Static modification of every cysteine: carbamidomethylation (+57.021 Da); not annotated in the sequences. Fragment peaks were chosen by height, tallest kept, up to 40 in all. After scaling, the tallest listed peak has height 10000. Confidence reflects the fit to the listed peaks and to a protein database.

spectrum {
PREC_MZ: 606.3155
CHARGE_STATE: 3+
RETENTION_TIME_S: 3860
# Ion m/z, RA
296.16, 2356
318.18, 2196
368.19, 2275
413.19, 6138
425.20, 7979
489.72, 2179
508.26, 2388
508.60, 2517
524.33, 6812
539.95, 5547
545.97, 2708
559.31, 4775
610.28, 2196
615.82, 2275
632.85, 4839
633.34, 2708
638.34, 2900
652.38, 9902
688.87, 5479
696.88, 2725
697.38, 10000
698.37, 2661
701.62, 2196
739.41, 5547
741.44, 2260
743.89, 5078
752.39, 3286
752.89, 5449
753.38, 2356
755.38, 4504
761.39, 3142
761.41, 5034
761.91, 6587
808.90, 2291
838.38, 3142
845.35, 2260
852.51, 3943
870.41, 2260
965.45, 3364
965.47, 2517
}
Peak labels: 524.33 (y4) | 652.38 (y5 +Q) | 739.41 (y6 +S) | 852.51 (y7 +L) | 559.31 (y9++ +HQ) | 632.85 (y10++ +F) | 696.88 (y11++ +Q) | 761.41 (y12++ +E) | 296.16 (b3 +(pyro)-QAL) | 425.20 (b4 +E) | 965.45 (b8) | 753.38 (b13++) | 318.18 (y5-NH3++) | 752.39 (y12-H2O++) | 752.89 (y12-NH3++) | 761.91 (y12++ isotope)
Peptide call: (pyro)-QALEQFHQLSQVLHR
Assignment confidence: very strong
Modifications: cyclisation to pyroglutamate on the N-terminus
Error: -7.3 ppm
Matched intensity: 49%
Protein match: Anaphase-promoting complex subunit 2 (ANAPC2, Q9UJX6)
Location: 235-249
Organism: Homo sapiens
Precursor neutral mass: 1815.925 Da

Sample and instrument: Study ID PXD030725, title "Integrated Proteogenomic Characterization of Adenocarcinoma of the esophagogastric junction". Biological source: Homo sapiens. The sample: material: esophagogastric junction tissue. The protease used was trypsin. Mass spectrometer: autoflex.